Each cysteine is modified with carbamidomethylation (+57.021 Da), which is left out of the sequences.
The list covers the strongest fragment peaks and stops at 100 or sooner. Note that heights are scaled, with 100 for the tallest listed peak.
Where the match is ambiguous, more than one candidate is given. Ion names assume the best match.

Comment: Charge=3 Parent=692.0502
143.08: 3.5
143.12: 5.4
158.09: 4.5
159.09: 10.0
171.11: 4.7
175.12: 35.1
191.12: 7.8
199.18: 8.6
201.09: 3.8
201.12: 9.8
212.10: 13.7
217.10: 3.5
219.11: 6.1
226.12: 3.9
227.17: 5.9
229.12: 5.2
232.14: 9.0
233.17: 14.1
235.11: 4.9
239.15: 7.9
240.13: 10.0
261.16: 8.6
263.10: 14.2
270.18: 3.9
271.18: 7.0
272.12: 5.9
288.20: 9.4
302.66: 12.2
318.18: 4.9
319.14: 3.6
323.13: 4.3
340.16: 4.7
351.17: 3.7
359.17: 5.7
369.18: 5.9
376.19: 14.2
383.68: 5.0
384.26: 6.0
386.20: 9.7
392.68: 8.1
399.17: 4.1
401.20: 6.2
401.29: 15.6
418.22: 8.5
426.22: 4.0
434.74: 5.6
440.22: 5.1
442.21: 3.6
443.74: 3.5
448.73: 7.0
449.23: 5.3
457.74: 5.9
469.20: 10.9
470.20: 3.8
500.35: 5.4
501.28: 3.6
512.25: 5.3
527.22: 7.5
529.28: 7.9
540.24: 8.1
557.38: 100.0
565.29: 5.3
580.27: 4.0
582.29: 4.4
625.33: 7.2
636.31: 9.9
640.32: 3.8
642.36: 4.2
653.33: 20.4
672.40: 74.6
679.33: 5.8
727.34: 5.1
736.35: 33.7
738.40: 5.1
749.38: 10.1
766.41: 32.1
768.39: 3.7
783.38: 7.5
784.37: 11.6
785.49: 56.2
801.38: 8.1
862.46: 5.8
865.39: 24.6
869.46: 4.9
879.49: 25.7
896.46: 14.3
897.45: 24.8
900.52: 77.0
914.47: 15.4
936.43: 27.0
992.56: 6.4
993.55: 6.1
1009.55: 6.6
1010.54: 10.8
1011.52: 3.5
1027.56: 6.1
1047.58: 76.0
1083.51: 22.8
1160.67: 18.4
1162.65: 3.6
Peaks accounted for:
175.12: y1 +R
288.20: y2 +L
401.29: y3 +L
500.35: y4 +V
557.38: y5 +G
672.40: y6 +D
785.49: y7 +I
900.52: y8 +D
1047.58: y9 +F
1160.67: y10 +L
386.20: b3 +QKE
801.38: b7
401.20: b7++
914.47: b8 +L
457.74: b8++
1027.56: b9 +L
158.09: y1-NH3
271.18: y2-NH3
384.26: y3-NH3
239.15: b2-H2O
240.13: b2-NH3
369.18: b3-NH3
580.27: b5-NH3
727.34: b6-NH3
783.38: b7-H2O
784.37: b7-NH3
392.68: b7-NH3++
896.46: b8-H2O
897.45: b8-NH3
448.73: b8-H2O++
449.23: b8-NH3++
1009.55: b9-H2O
1010.54: b9-NH3
143.12: GL-CO internal
171.11: GL internal
199.18: LL-CO internal
201.12: DI-CO internal
212.10: PN internal
227.17: LL internal
229.12: DI internal
233.17: LF-CO internal
235.11: FD-CO internal
261.16: LF internal
263.10: FD internal
270.18: GVL internal
272.12: DGV internal
318.18: FGL internal
319.14: NFG internal
359.17: PNF internal
376.19: LFD internal
529.28: PNFGL internal
642.36: PNFGLL internal
Match: QKEPNFGLLFDIDGVLLR (almost certain, 99%)
PTMs: none
Chemical formula: C96H152N24O27
Calculated monoisotopic mass: 2073.1259 Da
Precursor error: +1.4 ppm
Explained intensity: 66%
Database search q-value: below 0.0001
Stretches of unproven order: Q1-E3, P4-G7
Likely interfering peptide: IPQNEAIIIFAEGNFWGR, 3+, precursor 692.36. Ions: y2 232.14, y3 418.22, y4 565.29, b5 582.29, b6 653.33, y5 679.33, y6 736.35, b7 766.41, y7 865.39, b8 879.49, y8 936.43, y9 1083.51

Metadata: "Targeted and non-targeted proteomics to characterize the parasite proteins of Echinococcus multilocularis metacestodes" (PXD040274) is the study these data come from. organism=Echinococcus multilocularis. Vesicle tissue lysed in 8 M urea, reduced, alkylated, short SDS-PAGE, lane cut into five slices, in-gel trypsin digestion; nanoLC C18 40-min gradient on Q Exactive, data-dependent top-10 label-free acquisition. Recorded for this sample: material: metacestode vesicle tissue; method: nanoLC C18, Q Exactive, data-dependent label-free. For digestion, trypsin was used. Fragmentation mode: HCD.